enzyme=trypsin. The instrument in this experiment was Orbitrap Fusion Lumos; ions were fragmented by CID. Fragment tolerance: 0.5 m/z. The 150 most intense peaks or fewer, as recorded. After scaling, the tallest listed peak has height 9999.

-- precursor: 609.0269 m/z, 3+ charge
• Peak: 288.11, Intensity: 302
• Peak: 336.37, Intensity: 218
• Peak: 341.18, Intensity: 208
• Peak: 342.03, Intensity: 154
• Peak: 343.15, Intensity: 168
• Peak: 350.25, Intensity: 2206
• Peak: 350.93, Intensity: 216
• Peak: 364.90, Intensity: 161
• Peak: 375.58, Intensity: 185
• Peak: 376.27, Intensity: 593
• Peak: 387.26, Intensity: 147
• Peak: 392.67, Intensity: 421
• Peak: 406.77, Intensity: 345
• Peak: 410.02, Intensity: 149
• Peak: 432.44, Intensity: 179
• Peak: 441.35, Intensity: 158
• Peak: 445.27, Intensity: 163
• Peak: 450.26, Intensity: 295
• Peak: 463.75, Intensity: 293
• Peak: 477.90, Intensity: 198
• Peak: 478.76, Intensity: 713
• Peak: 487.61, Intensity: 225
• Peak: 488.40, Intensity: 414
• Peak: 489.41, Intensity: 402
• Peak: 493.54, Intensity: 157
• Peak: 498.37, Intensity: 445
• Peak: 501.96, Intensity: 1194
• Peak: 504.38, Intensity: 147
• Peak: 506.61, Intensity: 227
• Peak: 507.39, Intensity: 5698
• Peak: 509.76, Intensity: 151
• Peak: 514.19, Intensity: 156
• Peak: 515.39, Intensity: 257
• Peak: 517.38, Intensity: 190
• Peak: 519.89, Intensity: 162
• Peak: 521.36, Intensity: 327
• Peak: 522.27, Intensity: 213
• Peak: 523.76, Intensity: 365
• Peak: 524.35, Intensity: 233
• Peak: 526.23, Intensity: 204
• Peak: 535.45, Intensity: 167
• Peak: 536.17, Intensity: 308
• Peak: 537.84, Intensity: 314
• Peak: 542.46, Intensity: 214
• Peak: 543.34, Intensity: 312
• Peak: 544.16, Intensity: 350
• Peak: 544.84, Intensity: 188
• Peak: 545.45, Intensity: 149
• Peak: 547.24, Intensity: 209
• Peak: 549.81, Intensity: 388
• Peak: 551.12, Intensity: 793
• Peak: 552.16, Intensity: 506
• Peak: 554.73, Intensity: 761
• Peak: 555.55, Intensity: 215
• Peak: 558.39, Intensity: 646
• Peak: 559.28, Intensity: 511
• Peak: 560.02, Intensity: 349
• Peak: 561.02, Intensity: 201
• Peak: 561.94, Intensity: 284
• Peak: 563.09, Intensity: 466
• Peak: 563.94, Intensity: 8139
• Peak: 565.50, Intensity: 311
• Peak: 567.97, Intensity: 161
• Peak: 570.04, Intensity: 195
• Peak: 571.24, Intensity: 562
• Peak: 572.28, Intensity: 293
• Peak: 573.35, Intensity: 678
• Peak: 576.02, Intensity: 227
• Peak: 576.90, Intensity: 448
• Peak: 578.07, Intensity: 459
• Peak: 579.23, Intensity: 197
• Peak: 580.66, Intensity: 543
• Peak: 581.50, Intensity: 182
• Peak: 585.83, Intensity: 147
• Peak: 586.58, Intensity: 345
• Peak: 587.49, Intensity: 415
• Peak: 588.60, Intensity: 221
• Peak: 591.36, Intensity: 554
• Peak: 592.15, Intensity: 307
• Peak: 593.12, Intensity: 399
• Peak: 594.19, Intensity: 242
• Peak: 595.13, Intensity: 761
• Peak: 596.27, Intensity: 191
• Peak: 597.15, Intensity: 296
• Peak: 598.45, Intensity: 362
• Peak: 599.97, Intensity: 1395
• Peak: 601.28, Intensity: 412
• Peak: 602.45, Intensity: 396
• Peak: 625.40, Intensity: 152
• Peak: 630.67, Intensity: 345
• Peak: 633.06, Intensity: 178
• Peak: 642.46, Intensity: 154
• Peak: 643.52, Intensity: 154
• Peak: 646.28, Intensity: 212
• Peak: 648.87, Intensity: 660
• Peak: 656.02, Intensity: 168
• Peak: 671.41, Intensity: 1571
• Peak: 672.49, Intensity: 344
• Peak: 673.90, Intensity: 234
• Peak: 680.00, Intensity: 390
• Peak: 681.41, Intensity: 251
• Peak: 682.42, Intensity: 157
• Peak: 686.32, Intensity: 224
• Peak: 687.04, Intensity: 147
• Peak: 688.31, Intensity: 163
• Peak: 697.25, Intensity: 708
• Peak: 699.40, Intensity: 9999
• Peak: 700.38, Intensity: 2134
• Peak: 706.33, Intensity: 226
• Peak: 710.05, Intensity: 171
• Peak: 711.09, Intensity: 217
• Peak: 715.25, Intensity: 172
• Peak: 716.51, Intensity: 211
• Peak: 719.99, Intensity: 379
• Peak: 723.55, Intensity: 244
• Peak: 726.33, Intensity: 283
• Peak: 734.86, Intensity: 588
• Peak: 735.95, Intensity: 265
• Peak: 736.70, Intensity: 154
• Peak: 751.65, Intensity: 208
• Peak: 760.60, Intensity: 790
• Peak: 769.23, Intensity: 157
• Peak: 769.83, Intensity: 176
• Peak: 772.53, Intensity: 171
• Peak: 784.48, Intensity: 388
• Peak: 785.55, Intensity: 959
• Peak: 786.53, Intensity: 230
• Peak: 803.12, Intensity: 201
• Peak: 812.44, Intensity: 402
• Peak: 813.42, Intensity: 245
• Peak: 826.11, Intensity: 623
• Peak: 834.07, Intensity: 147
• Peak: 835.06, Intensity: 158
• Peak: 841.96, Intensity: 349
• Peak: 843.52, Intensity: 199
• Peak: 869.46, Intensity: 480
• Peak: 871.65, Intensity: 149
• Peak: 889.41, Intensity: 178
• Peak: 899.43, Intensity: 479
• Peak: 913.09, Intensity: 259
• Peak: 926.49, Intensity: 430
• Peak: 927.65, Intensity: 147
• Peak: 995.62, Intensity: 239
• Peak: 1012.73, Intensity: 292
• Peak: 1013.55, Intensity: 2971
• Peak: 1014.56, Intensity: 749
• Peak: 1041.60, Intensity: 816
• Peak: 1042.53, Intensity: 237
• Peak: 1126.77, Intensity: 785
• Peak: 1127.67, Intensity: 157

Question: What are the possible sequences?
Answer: (tmt)-LTNILDGGLPNTVLR
Probability: 99%

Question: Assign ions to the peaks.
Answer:
- y4, 488.40
- y6, 699.40
- y6++, 350.25
- y7, 812.44
- y8, 869.46
- y9, 926.49
- y10, 1041.60
- b3, 558.39
- b4, 671.41
- b5, 784.48
- b8, 1013.55
- b8++, 507.39
- b9, 1126.77
- b9++, 563.94
- b4 iso1, 672.49
- y6 iso1, 700.38
- y7 iso1, 813.42
- y9 iso1, 927.65
- b8 iso1, 1014.56
- y10 iso1, 1042.53
- b9 iso1, 1127.67

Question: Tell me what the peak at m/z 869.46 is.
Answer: The ion y8 gives the peak at m/z 869.46; it corresponds to the last 8 residues (GLPNTVLR), charge 1+.

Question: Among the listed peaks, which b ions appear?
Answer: b3, b4, b5, b8 and b9.

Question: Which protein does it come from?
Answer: Peroxisomal acyl-coenzyme A oxidase 2 (Acox2, P97562), residues 36 to 50.